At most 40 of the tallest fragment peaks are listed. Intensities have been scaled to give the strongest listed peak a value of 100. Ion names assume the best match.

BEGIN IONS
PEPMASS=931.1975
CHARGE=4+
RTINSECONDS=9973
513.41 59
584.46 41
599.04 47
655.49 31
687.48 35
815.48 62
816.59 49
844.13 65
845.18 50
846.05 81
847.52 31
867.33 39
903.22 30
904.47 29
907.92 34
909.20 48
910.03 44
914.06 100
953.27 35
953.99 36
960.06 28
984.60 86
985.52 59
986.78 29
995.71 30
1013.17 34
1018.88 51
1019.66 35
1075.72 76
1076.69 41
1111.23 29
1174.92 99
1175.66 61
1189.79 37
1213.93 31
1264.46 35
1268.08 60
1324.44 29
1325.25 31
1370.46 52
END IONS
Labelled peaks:
1174.92,b18++
984.60,b6
1075.72,y7
844.13,b12++
815.48,y5
985.52,b6 M+1
513.41,y2
1018.88,y15++
599.04,b8++
584.46,y3
1076.69,y7 M+1
953.27,y14++
687.48,b4
847.52,b5
655.49,y4
995.71,b15++
986.78,b15-H2O++
1324.44,b20++
960.06,b14++
Proposed sequence: (tmt)-LQSEC(cam)HPDTC(cam)TQMTATEQWIFLC(cam)AAHK(tmt)
Assignment confidence: confident, 99%
Mods: a TMT 6/10/11-plex tag on the N-terminus, carbamidomethylation on C5, carbamidomethylation on C10, carbamidomethylation on C23 and a TMT 6/10/11-plex tag on K27 | Theoretical neutral mass: 3720.7563 Da | Matched intensity: 50% | Bonds covered: 14 of 26 | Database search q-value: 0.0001 | Protein: MOB-like protein phocein (MOB4, Q9Y3A3) | Taxon: Homo sapiens | Observed mass: 3720.761 Da | Order taken from the database: L1-E4, P7-D8, T9-Q12, T16-Q18, W19-I20, F21-L22, H26-K27

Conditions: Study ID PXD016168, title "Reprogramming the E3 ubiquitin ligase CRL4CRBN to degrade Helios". The sample was obtained from Homo sapiens. Sample details: run type: fraction series; strain: Jurkat; material: cells; health: T-cell acute lymphoblastic leukemia cell line; time: 4 hours; tmt channels: vehicle (DMSO) x3, ALV1 1 µM, ALV2 1 µM; fraction: 17. Proteolytic enzyme: trypsin. Spectra were acquired by CID fragmentation; the instrument was Orbitrap Fusion Lumos. Fragment m/z values are accurate only to about 0.5.